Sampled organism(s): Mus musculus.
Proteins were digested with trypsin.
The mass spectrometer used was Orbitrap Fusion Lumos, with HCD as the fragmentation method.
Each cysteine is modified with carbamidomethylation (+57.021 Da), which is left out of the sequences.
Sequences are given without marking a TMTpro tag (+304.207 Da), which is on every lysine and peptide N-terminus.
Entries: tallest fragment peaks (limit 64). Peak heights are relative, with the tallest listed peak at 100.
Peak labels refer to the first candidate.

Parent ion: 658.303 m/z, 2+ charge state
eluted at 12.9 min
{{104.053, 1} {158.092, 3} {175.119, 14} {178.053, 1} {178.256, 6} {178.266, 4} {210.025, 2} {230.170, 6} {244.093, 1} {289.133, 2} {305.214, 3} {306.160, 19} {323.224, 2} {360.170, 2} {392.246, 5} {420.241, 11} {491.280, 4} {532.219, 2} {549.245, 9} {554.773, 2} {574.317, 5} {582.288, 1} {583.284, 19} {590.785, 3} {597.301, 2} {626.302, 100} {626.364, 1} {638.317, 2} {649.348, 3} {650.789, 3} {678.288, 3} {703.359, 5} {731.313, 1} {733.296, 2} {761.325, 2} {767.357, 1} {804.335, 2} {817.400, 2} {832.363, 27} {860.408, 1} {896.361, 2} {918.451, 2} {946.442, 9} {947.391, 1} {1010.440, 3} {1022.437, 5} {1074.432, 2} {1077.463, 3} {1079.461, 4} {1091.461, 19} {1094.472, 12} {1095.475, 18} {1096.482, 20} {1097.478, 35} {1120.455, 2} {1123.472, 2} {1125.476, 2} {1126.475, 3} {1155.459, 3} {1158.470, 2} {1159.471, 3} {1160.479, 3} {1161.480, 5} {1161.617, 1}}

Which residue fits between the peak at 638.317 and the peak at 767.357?
The spacing comes out at 129.040. That corresponds to glutamate (E), residue mass 129.043.

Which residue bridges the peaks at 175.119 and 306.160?
The difference is 131.041, which corresponds to methionine (M), residue mass 131.040.

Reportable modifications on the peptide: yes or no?
Yes, it carries oxidation on M3.

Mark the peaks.
104.053: imm M
158.092: y1-NH3
175.119: y1
289.133: y2-NH3
305.214: tag ion
306.160: y2
392.246: a1
420.241: b1
491.280: b2
532.219: y4-NH3
549.245: y4
574.317: b3-CH4SO
626.302: p-CH4SO++
638.317: b3
678.288: y5
703.359: b4-CH4SO
761.325: y6-CH4SO
767.357: b4
817.400: b5-CH4SO
832.363: y7-CH4SO
896.361: y7
946.442: b6-CH4SO
1010.440: b6
1123.472: b7-H2O

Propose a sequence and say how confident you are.
DAM(ox)ENEMR
ID confidence: 99%
Alternatives: none

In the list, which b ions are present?
b1, b2, b3, b4 and b6.

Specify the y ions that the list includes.
y1, y2, y4, y5 and y7.

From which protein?
MICOS complex subunit Mic60 (Immt, Q8CAQ8), residues 472 to 479.

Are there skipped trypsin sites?
None were missed.